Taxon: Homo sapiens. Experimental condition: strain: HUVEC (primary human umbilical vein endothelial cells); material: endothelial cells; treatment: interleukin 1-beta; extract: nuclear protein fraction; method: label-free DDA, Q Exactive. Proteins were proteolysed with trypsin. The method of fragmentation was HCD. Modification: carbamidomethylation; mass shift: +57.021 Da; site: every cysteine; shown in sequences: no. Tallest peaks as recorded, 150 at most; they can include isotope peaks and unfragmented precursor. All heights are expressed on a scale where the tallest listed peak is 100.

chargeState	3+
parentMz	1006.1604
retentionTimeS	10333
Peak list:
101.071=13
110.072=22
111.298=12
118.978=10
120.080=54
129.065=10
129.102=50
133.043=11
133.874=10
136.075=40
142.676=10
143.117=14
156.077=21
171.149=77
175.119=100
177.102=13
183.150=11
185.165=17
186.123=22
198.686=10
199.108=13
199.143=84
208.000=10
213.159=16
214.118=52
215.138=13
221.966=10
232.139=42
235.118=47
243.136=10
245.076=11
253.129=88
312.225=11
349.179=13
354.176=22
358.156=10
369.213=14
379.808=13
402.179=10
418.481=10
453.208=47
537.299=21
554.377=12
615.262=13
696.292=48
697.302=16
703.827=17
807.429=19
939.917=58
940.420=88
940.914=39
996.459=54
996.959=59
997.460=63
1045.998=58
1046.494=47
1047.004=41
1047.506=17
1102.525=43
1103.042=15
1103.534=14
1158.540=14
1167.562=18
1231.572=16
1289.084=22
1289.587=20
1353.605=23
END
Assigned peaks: [(175.119, "y1"), (453.208, "y3"), (696.292, "y5"), (703.827, "y11++"), (939.917, "y16++"), (996.459, "y17++"), (1045.998, "y18++"), (1102.525, "y19++"), (199.143, "b2"), (312.225, "b3"), (171.149, "a2"), (101.071, "immonium Q"), (136.075, "immonium Y"), (940.420, "y16++ iso1"), (940.914, "y16++ iso2"), (996.959, "y17++ iso1"), (997.460, "y17++ iso2"), (1046.494, "y18++ iso1"), (1047.004, "y18++ iso2"), (1047.506, "y18++ iso3")]
Call: VVIEDEQLVLGASQEPVGRWDQDYDR
Chance of being right: 0.90
Theoretical neutral mass: 3015.4574 Da
Explained intensity: 52%
Protein match: Twinfilin-2 (TWF2, Q6IBS0)
Location: 30-55
Protein's organism: Homo sapiens
Neutral mass: 3015.459 Da